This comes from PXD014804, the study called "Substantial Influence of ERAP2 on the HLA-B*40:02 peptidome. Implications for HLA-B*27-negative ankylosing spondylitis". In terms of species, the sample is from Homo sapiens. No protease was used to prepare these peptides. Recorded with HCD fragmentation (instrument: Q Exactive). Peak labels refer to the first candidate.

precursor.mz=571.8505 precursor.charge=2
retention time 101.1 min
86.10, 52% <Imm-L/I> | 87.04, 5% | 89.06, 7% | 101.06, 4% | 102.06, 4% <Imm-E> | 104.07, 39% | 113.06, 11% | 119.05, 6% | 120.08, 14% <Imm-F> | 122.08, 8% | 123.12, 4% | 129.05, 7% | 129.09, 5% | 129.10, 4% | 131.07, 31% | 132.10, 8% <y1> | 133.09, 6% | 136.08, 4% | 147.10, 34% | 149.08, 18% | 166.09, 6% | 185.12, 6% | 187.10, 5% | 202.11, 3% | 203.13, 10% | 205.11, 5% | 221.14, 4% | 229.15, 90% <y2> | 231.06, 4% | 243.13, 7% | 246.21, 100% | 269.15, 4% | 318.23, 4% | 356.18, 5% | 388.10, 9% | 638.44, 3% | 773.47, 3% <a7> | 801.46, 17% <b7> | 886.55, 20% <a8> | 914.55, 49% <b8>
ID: FEARIALLPL (prob. 85%)
Modified residues: none; Chemical formula: C55H91N13O13; Precursor mass error: +0.5 ppm; Bond coverage: 3 of 9; Protein: NADH dehydrogenase [ubiquinone] 1 alpha subcomplex subunit 13 (NDUFA13, Q9P0J0); Species: Homo sapiens; Order taken from the database: F1-L7